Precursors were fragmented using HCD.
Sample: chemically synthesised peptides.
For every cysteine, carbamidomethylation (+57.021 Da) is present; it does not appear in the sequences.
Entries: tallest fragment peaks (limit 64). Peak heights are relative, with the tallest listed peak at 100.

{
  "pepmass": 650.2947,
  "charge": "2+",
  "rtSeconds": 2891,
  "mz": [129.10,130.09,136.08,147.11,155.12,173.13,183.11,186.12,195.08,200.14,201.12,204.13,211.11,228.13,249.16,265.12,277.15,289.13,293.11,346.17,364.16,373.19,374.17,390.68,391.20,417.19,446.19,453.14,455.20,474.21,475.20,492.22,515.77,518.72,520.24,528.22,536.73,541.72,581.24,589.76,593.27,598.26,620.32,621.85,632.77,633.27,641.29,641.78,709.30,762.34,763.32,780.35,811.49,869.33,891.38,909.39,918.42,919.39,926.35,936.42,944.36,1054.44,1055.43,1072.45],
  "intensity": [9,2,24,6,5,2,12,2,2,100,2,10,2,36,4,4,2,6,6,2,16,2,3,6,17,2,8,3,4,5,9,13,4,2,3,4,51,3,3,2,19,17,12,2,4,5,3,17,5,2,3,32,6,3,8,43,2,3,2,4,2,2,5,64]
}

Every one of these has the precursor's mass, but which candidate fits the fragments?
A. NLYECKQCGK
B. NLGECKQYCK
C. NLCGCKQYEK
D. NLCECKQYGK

A, which is NLYECKQCGK. A count of matched b and y ions gives 16 for A, 6 for B, 5 for C and 6 for D.

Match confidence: very high
Ions assigned: 147.11: y_1 +K, 204.13: y_2 +G, 364.16: y_3 +C, 492.22: y_4 +Q, 620.32: y_5 +K, 780.35: y_6 +C, 390.68: y_6++, 909.39: y_7 +E, 455.20: y_7++, 1072.45: y_8 +Y, 536.73: y_8++, 593.27: y_9++ +L, 228.13: b_2 +NL, 391.20: b_3 +Y, 520.24: b_4 +E, 936.42: b_7 +CKQ, 129.10: y_1-H2O, 130.09: y_1-NH3, 186.12: y_2-H2O, 474.21: y_4-H2O, 475.20: y_4-NH3, 763.32: y_6-NH3, 891.38: y_7-H2O, 446.19: y_7-H2O++, 1054.44: y_8-H2O, 1055.43: y_8-NH3, 528.22: y_8-NH3++, 211.11: b_2-NH3, 373.19: b_3-H2O, 374.17: b_3-NH3, 918.42: b_7-H2O, 200.14: a_2, 641.29: p-H2O++, 641.78: p-NH3++, 249.16: int LY-CO, 265.12: int YE-CO, 277.15: int LY, 289.13: int CK, 293.11: int YE, 417.19: int CKQ, 453.14: int YEC, 581.24: int YECK, 136.08: immonium Y